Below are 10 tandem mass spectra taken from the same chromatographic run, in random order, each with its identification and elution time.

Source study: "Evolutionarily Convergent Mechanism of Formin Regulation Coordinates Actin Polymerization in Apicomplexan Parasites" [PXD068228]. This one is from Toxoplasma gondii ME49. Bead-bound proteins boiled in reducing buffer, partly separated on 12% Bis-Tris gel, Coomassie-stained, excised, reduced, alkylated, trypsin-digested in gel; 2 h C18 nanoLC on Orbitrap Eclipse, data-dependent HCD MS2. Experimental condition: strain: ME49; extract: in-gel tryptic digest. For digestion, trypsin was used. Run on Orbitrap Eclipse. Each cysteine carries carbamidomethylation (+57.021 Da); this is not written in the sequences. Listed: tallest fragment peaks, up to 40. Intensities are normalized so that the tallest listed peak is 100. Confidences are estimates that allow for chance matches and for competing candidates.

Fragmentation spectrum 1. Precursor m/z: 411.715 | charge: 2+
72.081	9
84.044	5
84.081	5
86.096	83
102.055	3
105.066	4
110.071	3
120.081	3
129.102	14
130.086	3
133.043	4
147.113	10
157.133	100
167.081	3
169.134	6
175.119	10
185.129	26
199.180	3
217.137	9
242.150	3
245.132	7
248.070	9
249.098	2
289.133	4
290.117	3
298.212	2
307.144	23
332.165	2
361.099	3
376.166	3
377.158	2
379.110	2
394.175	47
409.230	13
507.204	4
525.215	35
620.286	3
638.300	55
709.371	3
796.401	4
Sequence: AILMSCK, very high
Fragment matches:
immonium K-NH3	84.081
immonium L/I	86.096
y1-H2O	129.102
y1-NH3	130.086
immonium C(cam)	133.043
y1	147.113
a2	157.133
b2	185.129
internal-LM-CO	217.137
internal-LM	245.132
internal-SC	248.070
y2-H2O	289.133
y2-NH3	290.117
b3	298.212
y2	307.144
internal-LMS	332.165
internal-MSC-H2O	361.099
y3-H2O	376.166
internal-MSC	379.110
y3	394.175
y4-H2O	507.204
y4	525.215
y5-H2O	620.286
y5	638.300
Retention time: 22.5 min

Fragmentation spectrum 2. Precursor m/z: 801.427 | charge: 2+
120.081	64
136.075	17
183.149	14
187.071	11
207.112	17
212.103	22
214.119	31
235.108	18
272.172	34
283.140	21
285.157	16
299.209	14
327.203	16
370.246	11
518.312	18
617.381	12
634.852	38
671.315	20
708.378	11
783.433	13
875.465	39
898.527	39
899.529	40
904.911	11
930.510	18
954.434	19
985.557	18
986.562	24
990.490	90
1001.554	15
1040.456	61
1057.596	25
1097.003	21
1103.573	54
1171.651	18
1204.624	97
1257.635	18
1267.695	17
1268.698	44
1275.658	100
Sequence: GGVIATLDEEVFVPR, high
Fragment matches:
immonium F	120.081
b3	214.119
y2	272.172
a4	299.209
b4	327.203
y4	518.312
y5	617.381
y7	875.465
y8	990.490
y9	1103.573
y10	1204.624
y11	1275.658
Retention time: 91.8 min

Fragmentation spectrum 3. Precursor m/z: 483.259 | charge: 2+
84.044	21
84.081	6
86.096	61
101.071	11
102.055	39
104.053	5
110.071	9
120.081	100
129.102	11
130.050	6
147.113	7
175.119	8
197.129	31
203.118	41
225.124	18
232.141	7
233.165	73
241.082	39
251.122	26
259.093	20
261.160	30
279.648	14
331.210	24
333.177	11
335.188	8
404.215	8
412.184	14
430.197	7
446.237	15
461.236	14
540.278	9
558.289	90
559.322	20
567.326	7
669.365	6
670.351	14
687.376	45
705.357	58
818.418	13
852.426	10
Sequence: LFFPGAGEK, very high
Fragment matches:
immonium E-H2O	84.044
immonium K-NH3	84.081
immonium L/I	86.096
immonium E	102.055
immonium F	120.081
y1-H2O	129.102
y1	147.113
a2	233.165
b2	261.160
y6^2	279.648
y3	333.177
y4	404.215
internal-PGAGE	412.184
y5	461.236
y6-H2O	540.278
y6	558.289
y7	705.357
y8	852.426
Probably mixed in: FMQLDVGR (2+), giving y1 175.119, y2 232.141, y3 331.210, y4 446.237, y5 559.322, y6 687.376, y7 818.418
Retention time: 55.5 min

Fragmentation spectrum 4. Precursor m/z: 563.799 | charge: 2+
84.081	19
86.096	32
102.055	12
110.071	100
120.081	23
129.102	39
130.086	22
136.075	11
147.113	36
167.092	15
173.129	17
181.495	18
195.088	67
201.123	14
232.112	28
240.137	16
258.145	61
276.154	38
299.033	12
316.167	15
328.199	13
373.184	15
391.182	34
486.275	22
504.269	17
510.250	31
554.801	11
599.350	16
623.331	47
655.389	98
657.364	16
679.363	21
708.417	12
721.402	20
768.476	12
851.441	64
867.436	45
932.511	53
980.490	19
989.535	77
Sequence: HGPFALIDEK, very high
Fragment matches:
immonium K-NH3	84.081
immonium L/I	86.096
immonium E	102.055
immonium H	110.071
immonium F	120.081
y1-H2O	129.102
y1-NH3	130.086
y1	147.113
a2	167.092
b2	195.088
y2-H2O	258.145
y2	276.154
internal-PFA	316.167
y3	391.182
y4	504.269
b5	510.250
prec-H2O^2	554.801
y5-H2O	599.350
b6	623.331
internal-PFALID	657.364
b8	851.441
y8	932.511
b9	980.490
y9	989.535
Retention time: 47.6 min

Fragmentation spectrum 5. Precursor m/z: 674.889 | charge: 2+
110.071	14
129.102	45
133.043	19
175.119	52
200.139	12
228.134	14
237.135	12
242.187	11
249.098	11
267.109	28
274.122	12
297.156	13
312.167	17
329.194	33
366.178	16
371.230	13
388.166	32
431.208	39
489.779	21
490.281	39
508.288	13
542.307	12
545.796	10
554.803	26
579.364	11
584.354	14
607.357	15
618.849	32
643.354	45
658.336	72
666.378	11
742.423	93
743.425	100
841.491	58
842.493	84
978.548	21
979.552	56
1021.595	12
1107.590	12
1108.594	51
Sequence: LKEHVVTNVPGR, very high
Fragment matches:
immonium H	110.071
y1	175.119
internal-HV	237.135
b2	242.187
internal-EH-H2O	249.098
internal-EH	267.109
y3-NH3	312.167
y3	329.194
internal-EHV	366.178
b3	371.230
y9^2	489.779
b4-H2O	490.281
b4	508.288
y5	542.307
a5	579.364
b5	607.357
y6	643.354
prec-NH3^2	666.378
y7	742.423
y8	841.491
y9	978.548
y10	1107.590
Retention time: 17.9 min

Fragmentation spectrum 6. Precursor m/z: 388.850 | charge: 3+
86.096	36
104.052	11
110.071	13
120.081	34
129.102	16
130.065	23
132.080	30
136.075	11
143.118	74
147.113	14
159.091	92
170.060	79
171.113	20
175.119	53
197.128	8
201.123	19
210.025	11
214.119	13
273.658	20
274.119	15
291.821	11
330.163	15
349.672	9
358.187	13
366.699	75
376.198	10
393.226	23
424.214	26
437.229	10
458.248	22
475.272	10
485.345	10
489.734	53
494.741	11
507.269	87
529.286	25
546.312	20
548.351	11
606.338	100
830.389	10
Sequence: WMDWASGRR, very high
Fragment matches:
immonium M	104.052
immonium W	159.091
y1	175.119
y5^2	273.658
y6-NH3^2	358.187
y6^2	366.699
y7^2	424.214
y4-NH3	458.248
y4	475.272
y8^2	489.734
y5-NH3	529.286
y5	546.312
y7-NH3	830.389
Retention time: 43.3 min

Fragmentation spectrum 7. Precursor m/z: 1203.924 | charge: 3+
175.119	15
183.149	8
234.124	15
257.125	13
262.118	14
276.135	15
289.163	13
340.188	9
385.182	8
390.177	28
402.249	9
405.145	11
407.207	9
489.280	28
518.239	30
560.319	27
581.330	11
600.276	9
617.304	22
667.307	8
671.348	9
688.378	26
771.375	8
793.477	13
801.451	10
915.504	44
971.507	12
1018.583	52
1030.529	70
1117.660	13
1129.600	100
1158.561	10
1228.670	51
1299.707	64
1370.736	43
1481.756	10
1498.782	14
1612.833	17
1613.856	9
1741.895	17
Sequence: NFQQVTATVM[Oxidation]EQSFQLENQAAVVDNLQASLNR, very high
Fragment matches:
y1	175.119
a2	234.124
internal-QQ	257.125
b2	262.118
internal-FQ	276.135
y2	289.163
internal-NQAA	385.182
b3	390.177
y3	402.249
internal-M[Oxidation]EQ	405.145
y4	489.280
b4	518.239
y5	560.319
b5-NH3	600.276
b5	617.304
y6-NH3	671.348
y6	688.378
b7-H2O	771.375
y7	801.451
y8	915.504
b9-H2O	971.507
y9	1030.529
y10	1129.600
y11	1228.670
y12	1299.707
y13	1370.736
y14-NH3	1481.756
y14	1498.782
y15	1612.833
y16	1741.895
Retention time: 109.4 min

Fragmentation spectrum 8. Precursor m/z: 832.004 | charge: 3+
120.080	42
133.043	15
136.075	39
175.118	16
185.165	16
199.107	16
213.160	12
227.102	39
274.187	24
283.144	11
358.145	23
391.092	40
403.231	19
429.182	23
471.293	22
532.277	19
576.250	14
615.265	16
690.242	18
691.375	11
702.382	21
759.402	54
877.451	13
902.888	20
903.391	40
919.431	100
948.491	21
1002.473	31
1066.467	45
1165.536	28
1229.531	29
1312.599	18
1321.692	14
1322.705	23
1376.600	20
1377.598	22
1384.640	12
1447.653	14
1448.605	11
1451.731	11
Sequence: GECDDLPEMAFYM[Oxidation]CGGLEEVR, very high
Fragment matches:
immonium F	120.080
immonium C(cam)	133.043
immonium Y	136.075
y1	175.118
internal-PE-CO	199.107
internal-PE	227.102
y2	274.187
internal-PEM	358.145
internal-CDD	391.092
y3	403.231
internal-PEMA	429.182
y4	532.277
internal-PEMAF	576.250
y10^2	615.265
b6	690.242
y6	702.382
y7	759.402
y15^2	902.888
y15^2 13C	903.391
y8	919.431
y9-CH4SO	1002.473
y9	1066.467
y10-CH4SO	1165.536
y10	1229.531
y11-CH4SO	1312.599
y11	1376.600
y11 13C	1377.598
y12	1447.653
Retention time: 91.4 min

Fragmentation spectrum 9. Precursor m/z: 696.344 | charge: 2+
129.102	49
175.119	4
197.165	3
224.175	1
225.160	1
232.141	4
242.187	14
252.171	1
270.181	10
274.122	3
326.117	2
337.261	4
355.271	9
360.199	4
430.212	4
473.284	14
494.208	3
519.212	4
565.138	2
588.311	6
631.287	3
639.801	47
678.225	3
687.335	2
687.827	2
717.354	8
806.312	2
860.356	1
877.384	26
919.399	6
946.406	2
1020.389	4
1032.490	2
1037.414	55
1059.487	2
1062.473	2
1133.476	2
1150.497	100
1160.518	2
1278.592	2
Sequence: IKLCCEDIQGR, very high
Fragment matches:
y1	175.119
b2-H2O	224.175
b2-NH3	225.160
y2	232.141
b2	242.187
internal-LC	274.122
b3-H2O	337.261
b3	355.271
y3	360.199
y4	473.284
y8^2	519.212
internal-CCED	565.138
y5	588.311
y10-NH3^2	631.287
y10^2	639.801
prec-H2O^2	687.335
prec-NH3^2	687.827
y6	717.354
y7-NH3	860.356
y7	877.384
b7	919.399
y8-NH3	1020.389
b8	1032.490
y8	1037.414
y9-NH3	1133.476
y9	1150.497
y10	1278.592
Retention time: 31.8 min

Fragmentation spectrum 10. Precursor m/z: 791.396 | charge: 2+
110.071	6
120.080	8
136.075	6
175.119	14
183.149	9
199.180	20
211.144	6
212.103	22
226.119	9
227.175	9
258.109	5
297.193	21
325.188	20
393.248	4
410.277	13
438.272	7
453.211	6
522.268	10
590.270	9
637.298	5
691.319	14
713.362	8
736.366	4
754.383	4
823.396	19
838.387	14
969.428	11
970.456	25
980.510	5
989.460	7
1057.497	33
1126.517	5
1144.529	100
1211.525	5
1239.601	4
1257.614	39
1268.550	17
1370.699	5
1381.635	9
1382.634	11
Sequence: GGPLLSSFSVDEFAR, very high
Fragment matches:
immonium F	120.080
y1	175.119
internal-PL-CO	183.149
internal-LL-CO	199.180
internal-PL	211.144
b3	212.103
internal-LL	227.175
a4	297.193
b4	325.188
a5	410.277
b5	438.272
y4	522.268
y5	637.298
y6	736.366
y14-NH3^2	754.383
y7	823.396
y8	970.456
y9	1057.497
y10-H2O	1126.517
y10	1144.529
y11-H2O	1239.601
y11	1257.614
y12	1370.699
Retention time: 90.6 min